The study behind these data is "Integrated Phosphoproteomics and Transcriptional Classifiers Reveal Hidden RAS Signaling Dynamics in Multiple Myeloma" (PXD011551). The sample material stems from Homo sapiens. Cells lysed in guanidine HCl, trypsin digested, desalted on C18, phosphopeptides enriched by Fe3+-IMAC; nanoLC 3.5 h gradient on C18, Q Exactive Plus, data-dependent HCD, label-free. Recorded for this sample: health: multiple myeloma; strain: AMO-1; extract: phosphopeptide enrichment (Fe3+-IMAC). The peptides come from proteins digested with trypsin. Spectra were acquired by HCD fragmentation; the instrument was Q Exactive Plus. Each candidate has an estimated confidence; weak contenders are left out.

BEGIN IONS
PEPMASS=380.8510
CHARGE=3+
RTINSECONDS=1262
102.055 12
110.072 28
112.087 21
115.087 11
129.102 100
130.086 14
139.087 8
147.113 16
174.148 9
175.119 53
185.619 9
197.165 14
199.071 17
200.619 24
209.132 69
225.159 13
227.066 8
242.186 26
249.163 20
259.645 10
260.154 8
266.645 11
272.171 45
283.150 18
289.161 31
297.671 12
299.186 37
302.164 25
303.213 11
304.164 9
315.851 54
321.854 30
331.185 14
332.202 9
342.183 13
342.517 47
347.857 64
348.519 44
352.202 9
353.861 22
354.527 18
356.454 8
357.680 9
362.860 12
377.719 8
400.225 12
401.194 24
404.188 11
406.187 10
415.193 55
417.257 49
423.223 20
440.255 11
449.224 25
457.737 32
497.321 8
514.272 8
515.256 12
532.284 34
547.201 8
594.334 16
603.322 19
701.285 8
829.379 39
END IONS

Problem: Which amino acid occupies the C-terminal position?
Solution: It is lysine (K).

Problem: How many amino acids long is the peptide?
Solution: 9 amino acid residues.

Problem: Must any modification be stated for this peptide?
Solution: Yes, the peptide bears phosphorylation on S3.

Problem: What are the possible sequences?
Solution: KLS(ph)EADNRK
Confidence: 99%
Next best: nothing close

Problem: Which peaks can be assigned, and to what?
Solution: 147.113 y1, 303.213 y2, 417.257 y3, 209.132 y3++, 532.284 y4, 266.645 y4++, 603.322 y5, 302.164 y5++, 242.186 b2, 129.102 y1-H2O, 130.086 y1-NH3, 200.619 y3-NH3++, 514.272 y4-H2O, 515.256 y4-NH3, 357.680 y6-H2O++, 401.194 y7-H3PO4++, 457.737 y8-H3PO4++, 225.159 b2-NH3, 440.255 b4-H3PO4, 102.055 imm(E), 112.087 imm(R-NH3)

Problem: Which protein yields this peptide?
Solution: Translocon-associated protein subunit gamma (SSR3, Q9UNL2), residues 103 to 111.